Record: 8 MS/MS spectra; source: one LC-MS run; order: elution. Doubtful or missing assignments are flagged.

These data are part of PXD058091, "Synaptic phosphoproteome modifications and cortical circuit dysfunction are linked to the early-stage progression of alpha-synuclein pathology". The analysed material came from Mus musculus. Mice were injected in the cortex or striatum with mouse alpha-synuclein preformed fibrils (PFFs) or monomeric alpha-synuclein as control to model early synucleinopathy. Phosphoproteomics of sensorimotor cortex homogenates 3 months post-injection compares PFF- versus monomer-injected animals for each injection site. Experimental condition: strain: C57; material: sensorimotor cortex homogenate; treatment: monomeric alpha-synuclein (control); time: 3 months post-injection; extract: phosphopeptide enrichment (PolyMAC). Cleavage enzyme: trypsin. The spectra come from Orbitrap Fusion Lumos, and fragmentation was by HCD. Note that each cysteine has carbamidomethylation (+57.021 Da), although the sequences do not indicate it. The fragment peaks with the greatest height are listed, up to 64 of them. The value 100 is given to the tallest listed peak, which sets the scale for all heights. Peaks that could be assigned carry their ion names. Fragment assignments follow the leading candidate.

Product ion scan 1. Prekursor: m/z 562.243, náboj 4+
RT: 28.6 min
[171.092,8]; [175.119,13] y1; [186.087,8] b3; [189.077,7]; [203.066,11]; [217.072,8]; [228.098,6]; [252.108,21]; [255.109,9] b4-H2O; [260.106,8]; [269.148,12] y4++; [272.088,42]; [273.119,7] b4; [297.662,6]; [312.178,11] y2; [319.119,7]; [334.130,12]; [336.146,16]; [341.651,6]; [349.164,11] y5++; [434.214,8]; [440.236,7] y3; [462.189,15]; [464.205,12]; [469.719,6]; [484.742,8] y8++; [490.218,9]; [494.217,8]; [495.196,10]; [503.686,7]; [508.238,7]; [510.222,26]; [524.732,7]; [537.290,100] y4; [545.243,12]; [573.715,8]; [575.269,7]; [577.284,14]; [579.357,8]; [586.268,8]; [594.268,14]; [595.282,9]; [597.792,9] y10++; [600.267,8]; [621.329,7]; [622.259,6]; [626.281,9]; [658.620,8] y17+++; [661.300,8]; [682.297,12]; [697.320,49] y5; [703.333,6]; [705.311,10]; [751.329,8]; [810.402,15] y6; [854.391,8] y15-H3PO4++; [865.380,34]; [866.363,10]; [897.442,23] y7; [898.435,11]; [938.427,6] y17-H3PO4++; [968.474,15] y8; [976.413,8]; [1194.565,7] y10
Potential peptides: {"AGGSPASYHGS[Phospho]PEASLCPQHR": 0.70, "AGGSPAS[Phospho]YHGSPEASLCPQHR": 0.25}
Species: Mus musculus

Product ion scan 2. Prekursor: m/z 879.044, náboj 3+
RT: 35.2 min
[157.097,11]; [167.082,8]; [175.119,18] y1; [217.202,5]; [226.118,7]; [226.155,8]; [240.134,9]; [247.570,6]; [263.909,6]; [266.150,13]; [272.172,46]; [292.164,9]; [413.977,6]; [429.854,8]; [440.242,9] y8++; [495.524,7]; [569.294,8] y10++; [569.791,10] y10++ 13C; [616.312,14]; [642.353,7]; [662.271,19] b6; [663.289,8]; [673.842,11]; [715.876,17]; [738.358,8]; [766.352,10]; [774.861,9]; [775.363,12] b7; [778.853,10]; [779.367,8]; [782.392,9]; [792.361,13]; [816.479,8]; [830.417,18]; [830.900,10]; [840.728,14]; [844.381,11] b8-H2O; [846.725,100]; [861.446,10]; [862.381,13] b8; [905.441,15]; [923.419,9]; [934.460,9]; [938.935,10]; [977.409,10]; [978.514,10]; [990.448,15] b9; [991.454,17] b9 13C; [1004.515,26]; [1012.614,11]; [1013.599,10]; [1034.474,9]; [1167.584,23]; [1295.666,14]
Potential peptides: {"SRSESDLSQPES[Phospho]DEEGYALSGRR": 0.85, "another sequence or form": 0.15}
Species: Mus musculus

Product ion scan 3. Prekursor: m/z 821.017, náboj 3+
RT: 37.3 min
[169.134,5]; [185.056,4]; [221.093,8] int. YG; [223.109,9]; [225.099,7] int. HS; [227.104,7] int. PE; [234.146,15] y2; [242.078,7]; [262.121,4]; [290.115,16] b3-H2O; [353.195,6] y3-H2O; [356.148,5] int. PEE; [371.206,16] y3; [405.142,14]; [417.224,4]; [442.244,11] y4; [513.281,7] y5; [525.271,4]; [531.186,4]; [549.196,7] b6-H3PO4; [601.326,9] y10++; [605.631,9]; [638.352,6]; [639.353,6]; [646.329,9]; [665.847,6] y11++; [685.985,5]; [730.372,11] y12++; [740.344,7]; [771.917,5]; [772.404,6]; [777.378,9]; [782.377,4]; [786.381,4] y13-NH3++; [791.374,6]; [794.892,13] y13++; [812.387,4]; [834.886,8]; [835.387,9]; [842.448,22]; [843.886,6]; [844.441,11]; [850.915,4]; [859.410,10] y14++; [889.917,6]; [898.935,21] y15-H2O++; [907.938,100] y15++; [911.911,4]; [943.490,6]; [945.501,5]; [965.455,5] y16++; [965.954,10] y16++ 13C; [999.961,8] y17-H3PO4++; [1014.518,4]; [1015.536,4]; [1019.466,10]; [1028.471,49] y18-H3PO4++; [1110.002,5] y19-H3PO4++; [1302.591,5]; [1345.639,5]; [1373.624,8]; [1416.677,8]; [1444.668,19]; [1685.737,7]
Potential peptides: {"GSYGS[Phospho]DPEEEEYRQQLAAHSK": 0.98}
Species: Mus musculus

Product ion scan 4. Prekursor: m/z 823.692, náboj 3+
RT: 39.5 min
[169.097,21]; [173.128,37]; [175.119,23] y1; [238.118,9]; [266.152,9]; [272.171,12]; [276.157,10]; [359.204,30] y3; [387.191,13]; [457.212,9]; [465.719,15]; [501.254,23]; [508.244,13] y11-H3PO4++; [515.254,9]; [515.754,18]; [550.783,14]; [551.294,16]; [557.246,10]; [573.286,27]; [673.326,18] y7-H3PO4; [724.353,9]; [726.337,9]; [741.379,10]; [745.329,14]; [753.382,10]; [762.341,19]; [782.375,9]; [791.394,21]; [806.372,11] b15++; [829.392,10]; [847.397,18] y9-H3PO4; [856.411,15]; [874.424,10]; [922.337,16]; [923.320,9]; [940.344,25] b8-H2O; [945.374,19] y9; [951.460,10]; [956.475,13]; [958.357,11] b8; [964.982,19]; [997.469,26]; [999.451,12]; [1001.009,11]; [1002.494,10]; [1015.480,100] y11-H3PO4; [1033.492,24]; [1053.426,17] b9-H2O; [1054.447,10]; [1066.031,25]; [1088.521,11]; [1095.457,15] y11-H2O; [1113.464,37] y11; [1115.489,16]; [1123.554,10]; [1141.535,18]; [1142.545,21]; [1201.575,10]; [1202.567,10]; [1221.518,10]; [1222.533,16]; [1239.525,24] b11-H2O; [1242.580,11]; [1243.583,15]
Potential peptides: {"ETRTSS[Phospho]ESIVSVPASSTSGS[Phospho]PSR": 0.15, "ETRTS[Phospho]SESIVSVPASSTSGS[Phospho]PSR": 0.15, "ET[Phospho]RTSSESIVSVPASSTSGS[Phospho]PSR": 0.10, "ETRT[Phospho]SSESIVSVPASSTSGS[Phospho]PSR": 0.10, "another sequence or form": 0.50}

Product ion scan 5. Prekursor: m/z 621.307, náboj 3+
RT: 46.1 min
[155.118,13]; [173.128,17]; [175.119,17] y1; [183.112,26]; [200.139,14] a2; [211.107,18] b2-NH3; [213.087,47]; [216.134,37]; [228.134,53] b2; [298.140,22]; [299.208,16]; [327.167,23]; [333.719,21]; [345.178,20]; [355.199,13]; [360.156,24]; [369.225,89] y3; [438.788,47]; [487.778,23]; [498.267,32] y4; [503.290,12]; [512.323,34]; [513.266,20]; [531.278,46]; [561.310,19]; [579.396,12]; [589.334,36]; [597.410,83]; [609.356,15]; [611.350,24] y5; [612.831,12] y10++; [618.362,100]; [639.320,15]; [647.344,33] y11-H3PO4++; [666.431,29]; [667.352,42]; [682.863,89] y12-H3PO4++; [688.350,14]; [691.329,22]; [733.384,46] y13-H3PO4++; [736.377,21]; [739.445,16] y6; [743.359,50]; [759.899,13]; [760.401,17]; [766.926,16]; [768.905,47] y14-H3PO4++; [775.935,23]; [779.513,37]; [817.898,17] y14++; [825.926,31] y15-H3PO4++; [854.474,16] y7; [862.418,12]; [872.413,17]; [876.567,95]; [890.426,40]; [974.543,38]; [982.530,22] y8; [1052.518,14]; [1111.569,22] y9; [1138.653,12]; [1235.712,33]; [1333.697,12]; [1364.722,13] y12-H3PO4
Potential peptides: {"LNATAS[Phospho]LEQDKIEPPR": 0.99}
Species: Mus musculus

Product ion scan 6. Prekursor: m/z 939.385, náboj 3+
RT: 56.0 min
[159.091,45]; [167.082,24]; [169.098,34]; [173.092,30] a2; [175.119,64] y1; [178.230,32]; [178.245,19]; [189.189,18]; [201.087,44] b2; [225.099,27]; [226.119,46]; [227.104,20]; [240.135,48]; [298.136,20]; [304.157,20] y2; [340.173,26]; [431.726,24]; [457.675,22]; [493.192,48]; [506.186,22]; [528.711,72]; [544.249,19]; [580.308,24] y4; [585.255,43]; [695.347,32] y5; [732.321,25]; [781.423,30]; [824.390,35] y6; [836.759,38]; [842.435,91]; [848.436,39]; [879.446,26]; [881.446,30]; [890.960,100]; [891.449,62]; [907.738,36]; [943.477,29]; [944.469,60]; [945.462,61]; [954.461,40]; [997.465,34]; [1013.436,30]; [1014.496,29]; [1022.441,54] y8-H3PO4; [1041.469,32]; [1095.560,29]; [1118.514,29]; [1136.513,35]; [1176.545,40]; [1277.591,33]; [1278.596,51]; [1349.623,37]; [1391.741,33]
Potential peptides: {"AEIDSHSFGEKNS[Phospho]TLS[Phospho]EEDYIER": 0.30, "AEIDSHS[Phospho]FGEKNSTLS[Phospho]EEDYIER": 0.20, "AEIDS[Phospho]HSFGEKNSTLS[Phospho]EEDYIER": 0.20, "AEIDSHSFGEKNST[Phospho]LS[Phospho]EEDYIER": 0.10, "another sequence or form": 0.20}
Species: Mus musculus

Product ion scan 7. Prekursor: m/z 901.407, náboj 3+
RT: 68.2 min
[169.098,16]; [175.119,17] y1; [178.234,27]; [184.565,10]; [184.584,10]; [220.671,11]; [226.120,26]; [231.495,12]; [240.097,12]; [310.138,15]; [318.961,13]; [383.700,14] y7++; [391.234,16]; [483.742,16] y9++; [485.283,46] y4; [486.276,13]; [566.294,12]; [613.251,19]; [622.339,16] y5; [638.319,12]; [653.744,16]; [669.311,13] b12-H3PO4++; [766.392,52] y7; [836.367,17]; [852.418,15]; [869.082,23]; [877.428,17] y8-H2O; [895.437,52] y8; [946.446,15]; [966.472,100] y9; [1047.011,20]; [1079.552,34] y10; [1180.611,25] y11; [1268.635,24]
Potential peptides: {"T[Phospho]PSELHNDNFSLSTIAEGSHPNVR": 0.40, "TPSELHNDNFS[Phospho]LSTIAEGSHPNVR": 0.20, "TPS[Phospho]ELHNDNFSLSTIAEGSHPNVR": 0.20, "TPSELHNDNFSLS[Phospho]TIAEGSHPNVR": 0.05}
Species: Mus musculus

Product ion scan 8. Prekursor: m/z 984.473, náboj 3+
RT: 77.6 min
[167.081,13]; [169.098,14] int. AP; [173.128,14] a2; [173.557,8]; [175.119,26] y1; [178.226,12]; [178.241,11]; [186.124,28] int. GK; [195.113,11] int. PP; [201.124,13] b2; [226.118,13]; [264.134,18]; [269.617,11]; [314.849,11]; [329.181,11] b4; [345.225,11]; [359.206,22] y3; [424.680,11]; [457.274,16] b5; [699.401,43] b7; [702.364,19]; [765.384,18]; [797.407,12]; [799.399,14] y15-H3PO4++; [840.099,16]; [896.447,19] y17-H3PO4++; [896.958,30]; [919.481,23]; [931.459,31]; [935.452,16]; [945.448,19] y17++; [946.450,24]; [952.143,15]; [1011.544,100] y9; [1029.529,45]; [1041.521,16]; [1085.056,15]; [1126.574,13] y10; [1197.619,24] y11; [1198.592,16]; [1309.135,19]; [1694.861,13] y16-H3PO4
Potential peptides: {"SLAGKLEPVS[Phospho]PPS[Phospho]PPHADPELELAPSR": 0.90}
Species: Mus musculus